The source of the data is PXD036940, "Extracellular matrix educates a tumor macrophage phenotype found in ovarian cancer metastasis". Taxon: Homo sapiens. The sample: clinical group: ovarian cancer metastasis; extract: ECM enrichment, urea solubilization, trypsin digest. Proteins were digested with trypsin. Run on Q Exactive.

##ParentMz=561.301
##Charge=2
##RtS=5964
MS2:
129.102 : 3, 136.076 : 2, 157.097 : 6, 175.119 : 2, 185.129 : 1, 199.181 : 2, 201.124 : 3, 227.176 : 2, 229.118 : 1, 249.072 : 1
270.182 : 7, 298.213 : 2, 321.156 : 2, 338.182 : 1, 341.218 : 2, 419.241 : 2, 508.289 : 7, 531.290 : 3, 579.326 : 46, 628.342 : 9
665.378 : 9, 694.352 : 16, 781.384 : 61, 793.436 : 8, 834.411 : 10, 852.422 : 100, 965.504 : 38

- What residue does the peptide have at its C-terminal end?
  Arginine (R)

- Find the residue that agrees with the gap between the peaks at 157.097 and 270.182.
  With a residue mass of 113.084, leucine or isoleucine (L/I) matches the gap of 113.085.

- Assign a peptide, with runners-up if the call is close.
  1. [+43.0058]-LLASDAGLYR - fairly high, 85%

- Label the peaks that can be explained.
  - 129.102: a1
- 136.076: immonium Y
- 157.097: b1
- 175.119: y1
- 185.129: internal LA
- 270.182: b2
- 321.156: y2-17
- 338.182: y2
- 341.218: b3
- 508.289: y4
- 579.326: y5
- 694.352: y6
- 781.384: y7
- 834.411: y8-18
- 852.422: y8
- 965.504: y9